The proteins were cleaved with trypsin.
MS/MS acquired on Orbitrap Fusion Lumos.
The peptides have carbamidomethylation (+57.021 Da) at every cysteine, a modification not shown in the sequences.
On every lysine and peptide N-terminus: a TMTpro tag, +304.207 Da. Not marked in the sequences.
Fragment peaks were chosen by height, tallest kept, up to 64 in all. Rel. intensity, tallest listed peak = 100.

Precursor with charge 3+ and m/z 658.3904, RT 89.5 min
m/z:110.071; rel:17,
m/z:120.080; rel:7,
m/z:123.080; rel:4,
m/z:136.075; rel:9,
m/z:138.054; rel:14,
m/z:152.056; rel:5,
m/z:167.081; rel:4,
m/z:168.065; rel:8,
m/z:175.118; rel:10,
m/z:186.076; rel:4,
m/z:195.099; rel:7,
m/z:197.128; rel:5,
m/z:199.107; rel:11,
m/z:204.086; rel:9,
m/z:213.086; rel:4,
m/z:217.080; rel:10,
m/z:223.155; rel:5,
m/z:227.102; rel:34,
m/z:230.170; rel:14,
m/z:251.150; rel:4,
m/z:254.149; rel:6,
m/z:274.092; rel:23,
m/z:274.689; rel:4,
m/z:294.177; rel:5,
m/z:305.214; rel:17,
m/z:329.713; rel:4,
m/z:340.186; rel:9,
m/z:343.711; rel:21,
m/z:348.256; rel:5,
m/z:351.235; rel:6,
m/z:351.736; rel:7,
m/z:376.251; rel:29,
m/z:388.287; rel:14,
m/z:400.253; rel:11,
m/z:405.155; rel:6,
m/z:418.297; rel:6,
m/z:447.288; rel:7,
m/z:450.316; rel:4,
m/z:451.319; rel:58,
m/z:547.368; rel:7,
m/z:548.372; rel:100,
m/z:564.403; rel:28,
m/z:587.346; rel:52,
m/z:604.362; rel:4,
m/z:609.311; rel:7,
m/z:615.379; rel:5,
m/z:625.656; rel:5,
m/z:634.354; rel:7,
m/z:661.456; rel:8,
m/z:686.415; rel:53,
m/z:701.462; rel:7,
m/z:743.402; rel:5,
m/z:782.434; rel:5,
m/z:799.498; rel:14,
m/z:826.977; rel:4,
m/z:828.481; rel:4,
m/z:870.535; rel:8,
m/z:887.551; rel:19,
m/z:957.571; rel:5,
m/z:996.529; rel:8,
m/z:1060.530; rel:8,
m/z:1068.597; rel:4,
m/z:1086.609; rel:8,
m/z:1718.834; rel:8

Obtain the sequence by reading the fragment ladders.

In neutral form, the 3+ precursor at m/z 658.3904 has a mass of 1972.149 Da.

y ions, from the C-terminus, starting at water plus a proton (19.018):
y1 451.319: +432.301 = K(+304.21)
y2 548.372: +97.053 = P
y3 661.456: +113.084 = L/I
y5 887.551: +226.095 = a gap that may be E + P (this step gives no order)
Remaining mass between the last y ion and MH+: 1085.61 = a gap, not read here

b series, N-terminal end first, starting from the mass of a proton (1.007):
b1 376.251: +375.244 = A with the terminal +304.21
b3 587.346: +211.095 = a gap that may be N + P (this step gives no order)
b4 686.415: +99.069 = V
b5 799.498: +113.083 = L/I
b6 870.535: +71.037 = A
b7 957.571: +87.036 = S
b8 1086.609: +129.038 = E

The steps fix A[211.095]VLASE[226.095]LPK, where a mass stands for residues that they leave open. L stands for leucine or isoleucine, which have the same mass.

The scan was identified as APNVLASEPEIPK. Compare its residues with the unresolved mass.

Gap 211.095 -> PN (211.096)
Gap 226.095 -> PE (226.095)
The peptide's calculated mass is 1972.149 Da.

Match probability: 0.99
Identified fragments: {"int EP-CO": 199.107, "int SE": 217.080, "int EP": 227.102, "y(2)²⁺": 274.689, "cleaved tag": 305.214, "int PEI": 340.186, "a(1)": 348.256, "b(1)": 376.251, "y(1)": 451.319, "y(2)": 548.372, "b(3)": 587.346, "y(3)": 661.456, "b(4)": 686.415, "b(5)": 799.498, "b(6)": 870.535, "y(5)": 887.551, "b(7)": 957.571, "b(8)-H2O": 1068.597, "b(8)": 1086.609}